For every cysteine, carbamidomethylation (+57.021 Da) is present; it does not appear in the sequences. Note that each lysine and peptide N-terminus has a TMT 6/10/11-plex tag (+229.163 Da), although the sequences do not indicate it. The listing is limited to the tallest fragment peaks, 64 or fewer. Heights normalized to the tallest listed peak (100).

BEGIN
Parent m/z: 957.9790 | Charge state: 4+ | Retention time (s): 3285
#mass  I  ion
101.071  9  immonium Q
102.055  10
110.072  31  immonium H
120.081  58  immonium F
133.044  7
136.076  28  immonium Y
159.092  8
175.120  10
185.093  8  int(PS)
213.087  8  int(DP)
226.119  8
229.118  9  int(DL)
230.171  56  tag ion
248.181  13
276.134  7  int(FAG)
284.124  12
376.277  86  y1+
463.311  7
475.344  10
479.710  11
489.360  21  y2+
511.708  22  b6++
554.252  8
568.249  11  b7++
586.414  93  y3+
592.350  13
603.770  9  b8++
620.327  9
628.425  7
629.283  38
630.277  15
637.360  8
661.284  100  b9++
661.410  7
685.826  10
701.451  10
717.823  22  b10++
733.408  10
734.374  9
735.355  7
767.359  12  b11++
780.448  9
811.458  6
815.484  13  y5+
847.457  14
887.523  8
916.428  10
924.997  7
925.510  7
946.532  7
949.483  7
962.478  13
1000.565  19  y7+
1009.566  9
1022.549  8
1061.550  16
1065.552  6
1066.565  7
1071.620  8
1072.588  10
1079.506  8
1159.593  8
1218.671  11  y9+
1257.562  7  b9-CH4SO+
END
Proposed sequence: M(ox)YHDDDLADLVFPSSATADTSIFAGQNDPLK
Estimated probability: 0.90
Molecular formula: C163[13C]8H260N38[15N]2O57S; Bonds covered: 12 of 30; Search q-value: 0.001; From protein: Microtubule-associated protein 4 (MAP4, P27816); Protein positions: 143-173; Observed mass: 3827.887 Da; Residues the ladder does not order: M1-D6, F12-I22, F23-A24, G25-Q26, N27-D28

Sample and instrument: The sample is from Homo sapiens. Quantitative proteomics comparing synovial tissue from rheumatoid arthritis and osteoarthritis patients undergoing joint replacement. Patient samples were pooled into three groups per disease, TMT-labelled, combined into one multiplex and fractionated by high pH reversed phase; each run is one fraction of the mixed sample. Recorded for this sample: run type: fraction series; material: synovial tissue; mixed groups: rheumatoid arthritis pools and osteoarthritis pools; extract: high pH reversed-phase peptide fraction. The proteins were cleaved with trypsin. Which instrument and fragmentation? Q Exactive and HCD.